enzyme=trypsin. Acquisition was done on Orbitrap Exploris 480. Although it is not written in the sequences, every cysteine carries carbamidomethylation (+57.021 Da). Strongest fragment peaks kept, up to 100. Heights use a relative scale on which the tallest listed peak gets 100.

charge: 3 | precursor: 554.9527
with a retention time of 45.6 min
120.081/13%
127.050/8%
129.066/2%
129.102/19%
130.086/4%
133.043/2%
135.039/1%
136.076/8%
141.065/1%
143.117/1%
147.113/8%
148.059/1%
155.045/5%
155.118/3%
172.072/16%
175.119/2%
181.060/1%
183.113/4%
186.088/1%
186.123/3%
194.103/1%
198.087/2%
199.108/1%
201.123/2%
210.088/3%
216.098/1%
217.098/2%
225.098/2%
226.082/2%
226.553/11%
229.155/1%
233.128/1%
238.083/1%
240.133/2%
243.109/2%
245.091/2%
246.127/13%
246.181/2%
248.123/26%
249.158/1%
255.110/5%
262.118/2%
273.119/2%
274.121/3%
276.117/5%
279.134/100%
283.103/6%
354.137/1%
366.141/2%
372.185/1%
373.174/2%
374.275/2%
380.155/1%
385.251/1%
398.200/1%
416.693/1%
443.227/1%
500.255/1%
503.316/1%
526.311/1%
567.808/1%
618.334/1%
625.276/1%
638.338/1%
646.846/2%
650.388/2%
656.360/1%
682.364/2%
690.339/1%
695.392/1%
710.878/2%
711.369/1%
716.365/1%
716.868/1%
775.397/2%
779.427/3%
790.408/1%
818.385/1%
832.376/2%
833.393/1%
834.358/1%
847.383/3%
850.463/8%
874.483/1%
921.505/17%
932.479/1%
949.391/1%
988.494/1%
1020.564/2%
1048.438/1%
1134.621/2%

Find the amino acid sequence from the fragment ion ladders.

With a charge of 3+, the precursor at m/z 554.9527 amounts to 1661.836 Da as a neutral molecule.

y-ion series, C-terminus onward, starting at 19.018 (water plus a proton):
y1 147.113: +128.095 = K
y2 246.181: +99.068 = V
y3 374.275: +128.094 = K
y4 503.316: +129.041 = E
y5 650.388: +147.072 = F
y6 779.427: +129.039 = E
y7 850.463: +71.036 = A
y8 921.505: +71.042 = A
y9 1020.564: +99.059 = V
y10 1134.621: +114.057 = N
Beyond the last y ion, up to the whole peptide (MH+): 528.22 = a stretch that the mass alone does not identify

We read the b series from the N-terminus, starting from a proton (1.007):
b2 172.072: +171.065 = tentatively G + N, order unknown
b3 243.109: +71.037 = A

b 243.109 plus y 1134.621 differs from the neutral mass plus two protons by 286.12 = a stretch that the mass alone does not identify

What the steps support is <171.065>A<286.12>NVAAEFEKVK; they leave the rest open.

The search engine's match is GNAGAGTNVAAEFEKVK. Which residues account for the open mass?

171.065: GN, 171.064 by calculation
286.12: GAGT, 286.128 by calculation
The peptide's calculated mass is 1661.837 Da.

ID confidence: 0.99
Matched peaks: 120.081 is immonium F, 129.102 is y1-H2O+, 130.086 is y1-NH3+, 147.113 is y1+, 155.045 is b2-NH3+, 172.072 is b2+, 186.088 is int(GAG), 225.098 is b3-H2O+, 226.082 is b3-NH3+, 229.155 is y2-NH3+, 243.109 is b3+, 246.181 is y2+, 255.110 is int(GTN-H2O), 273.119 is int(GTN), 283.103 is b4-NH3+, 354.137 is b5-NH3+, 372.185 is int(GTNV), 374.275 is y3+, 503.316 is y4+, 567.808 is y10++, 618.334 is y11++, 625.276 is b8-H2O+, 638.338 is y12-NH3++, 646.846 is y12++, 650.388 is y5+, 682.364 is y13++, 710.878 is y14++, 779.427 is y6+, 850.463 is y7+, 921.505 is y8+, 1020.564 is y9+, 1134.621 is y10+